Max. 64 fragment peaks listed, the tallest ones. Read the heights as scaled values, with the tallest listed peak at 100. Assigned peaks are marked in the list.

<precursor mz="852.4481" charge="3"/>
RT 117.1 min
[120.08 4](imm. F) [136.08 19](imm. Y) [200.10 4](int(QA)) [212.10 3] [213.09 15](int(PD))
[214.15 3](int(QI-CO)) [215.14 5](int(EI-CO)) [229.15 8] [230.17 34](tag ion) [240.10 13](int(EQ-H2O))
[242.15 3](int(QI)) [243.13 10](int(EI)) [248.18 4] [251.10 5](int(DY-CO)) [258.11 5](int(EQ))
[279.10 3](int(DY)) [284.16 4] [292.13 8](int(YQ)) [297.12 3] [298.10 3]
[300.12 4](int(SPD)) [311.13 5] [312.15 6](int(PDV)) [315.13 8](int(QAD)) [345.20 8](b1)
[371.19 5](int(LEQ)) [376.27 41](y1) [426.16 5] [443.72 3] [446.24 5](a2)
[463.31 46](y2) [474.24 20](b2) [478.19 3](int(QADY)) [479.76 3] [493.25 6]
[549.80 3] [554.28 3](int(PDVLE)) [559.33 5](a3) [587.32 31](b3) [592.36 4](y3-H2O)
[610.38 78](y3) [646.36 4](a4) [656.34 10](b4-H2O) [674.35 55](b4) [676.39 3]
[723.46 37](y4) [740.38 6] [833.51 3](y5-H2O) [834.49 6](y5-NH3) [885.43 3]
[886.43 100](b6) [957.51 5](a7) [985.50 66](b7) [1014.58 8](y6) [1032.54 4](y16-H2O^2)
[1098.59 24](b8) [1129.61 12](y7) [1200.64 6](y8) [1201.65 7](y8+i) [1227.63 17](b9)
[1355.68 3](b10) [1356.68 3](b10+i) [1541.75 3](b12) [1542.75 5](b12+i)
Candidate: [+229.1629]-DEISPDVLEQADYQIFSK[+229.1629]
Reliability: near certain, 99%
Modified residues: a TMT 6/10/11-plex tag on the N-terminus and a TMT 6/10/11-plex tag on K18
Precursor error: +0.6 ppm
Organism: Drosophila melanogaster
Stretches of unproven order: P5-D6, Y13-Q14

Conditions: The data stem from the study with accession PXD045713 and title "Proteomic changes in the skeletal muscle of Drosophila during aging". The sample was sourced from Drosophila melanogaster. Conditions of this sample: run type: fraction series; strain: w1118; material: thorax (skeletal muscle), male; mixed conditions: age 1 week and 8 weeks; fraction: 9. The sample was digested using trypsin. Spectra were acquired by HCD fragmentation; the instrument was Orbitrap Fusion.